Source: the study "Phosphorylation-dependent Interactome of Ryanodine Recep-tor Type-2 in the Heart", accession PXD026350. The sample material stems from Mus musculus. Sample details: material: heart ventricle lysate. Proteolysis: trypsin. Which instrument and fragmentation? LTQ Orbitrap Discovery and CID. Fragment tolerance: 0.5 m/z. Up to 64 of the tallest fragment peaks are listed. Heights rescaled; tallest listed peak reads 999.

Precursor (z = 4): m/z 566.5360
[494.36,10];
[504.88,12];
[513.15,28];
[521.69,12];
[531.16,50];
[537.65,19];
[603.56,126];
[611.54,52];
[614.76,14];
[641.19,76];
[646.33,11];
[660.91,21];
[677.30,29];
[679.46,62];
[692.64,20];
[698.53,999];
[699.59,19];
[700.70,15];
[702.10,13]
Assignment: GLGDIMNNKVFYQHPNLM[Oxidation]R
Match probability: 0.98
PTMs: oxidation on M18
Elemental formula: C99H155N29O28S2
Precursor mass error: +4.9 ppm
Share of listed intensity explained: 75%
Bond coverage: 4 of 18
Peak assignments: 603.56 = y14(3+), 611.54 = y9(2+), 660.91 = y10(2+), 698.53 = y17(3+)